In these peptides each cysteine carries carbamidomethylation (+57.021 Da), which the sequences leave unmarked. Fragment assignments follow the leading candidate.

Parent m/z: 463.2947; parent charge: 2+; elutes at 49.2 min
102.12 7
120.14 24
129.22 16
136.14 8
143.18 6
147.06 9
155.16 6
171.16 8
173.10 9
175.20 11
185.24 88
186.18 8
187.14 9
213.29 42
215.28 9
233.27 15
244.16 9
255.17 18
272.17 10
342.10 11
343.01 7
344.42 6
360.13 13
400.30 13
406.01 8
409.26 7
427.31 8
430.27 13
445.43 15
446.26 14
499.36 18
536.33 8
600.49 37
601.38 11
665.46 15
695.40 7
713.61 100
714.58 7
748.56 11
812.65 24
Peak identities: 175.20: y1 | 272.17: y2 | 400.30: y3 | 499.36: y4 | 600.49: y5 | 713.61: y6 | 812.65: y7 | 213.29: b2 | 427.31: b4 | 255.17: y2-NH3 | 695.40: y6-H2O | 409.26: b4-H2O | 185.24: a2 | 601.38: y5 M+1 | 714.58: y6 M+1
Peptide call: LVLTVQPR [0.99]
Mods: none; Elemental formula: C42H76N12O11; Precursor mass error: -0.9 ppm; Bond coverage: 7 of 7; Order taken from the database: none

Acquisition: Proteins were digested with trypsin. Fragmentation method: HCD. Fragments were measured at unit resolution, so match them within 0.5 m/z.